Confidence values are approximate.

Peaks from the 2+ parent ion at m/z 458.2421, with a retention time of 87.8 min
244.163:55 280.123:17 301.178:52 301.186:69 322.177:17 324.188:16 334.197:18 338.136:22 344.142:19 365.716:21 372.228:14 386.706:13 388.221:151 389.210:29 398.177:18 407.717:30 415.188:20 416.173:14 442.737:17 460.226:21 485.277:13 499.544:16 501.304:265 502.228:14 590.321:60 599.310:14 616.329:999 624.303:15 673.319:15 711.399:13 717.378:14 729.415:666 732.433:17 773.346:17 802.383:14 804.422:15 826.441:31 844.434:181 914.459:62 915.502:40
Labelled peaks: 244.163 y(2) | 301.186 y(3) | 501.304 y(5) | 616.329 y(6) | 729.415 y(7) | 844.434 y(8) | 415.188 b(4) | 599.310 y(6)-NH3 | 711.399 y(7)-H2O | 826.441 y(8)-H2O | 344.142 int DLD
Candidate: ADLDVTGPK
ID confidence: near certain
Other contenders: -
Formula: C39H66N10O15
Calculated monoisotopic mass: 914.4709 Da
Mass error: -1.4 ppm
Explained intensity: 75%
Bonds covered: 6 of 8
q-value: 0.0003
Organism: Rattus norvegicus
Precursor neutral mass: 914.470 Da
Residues the ladder does not order: V5-T6, P8-K9

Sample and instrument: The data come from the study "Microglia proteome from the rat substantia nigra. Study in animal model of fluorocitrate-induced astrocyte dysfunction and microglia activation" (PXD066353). Species: Rattus norvegicus. The study asks how astrocyte degeneration versus dopaminergic neuron degeneration differently changes the microglial proteome in the rat substantia nigra. Rats received sham or 6-OHDA lesions of the medial forebrain bundle combined with sham or 7-day fluorocitrate infusion into the substantia nigra (four groups). Microglia were FACS-sorted from the substantia nigra for proteomics. The sample: material: microglia sorted from substantia nigra; extract: tryptic peptides (SP3). Protein digestion was performed with trypsin. MS/MS acquired on timsTOF Pro 2.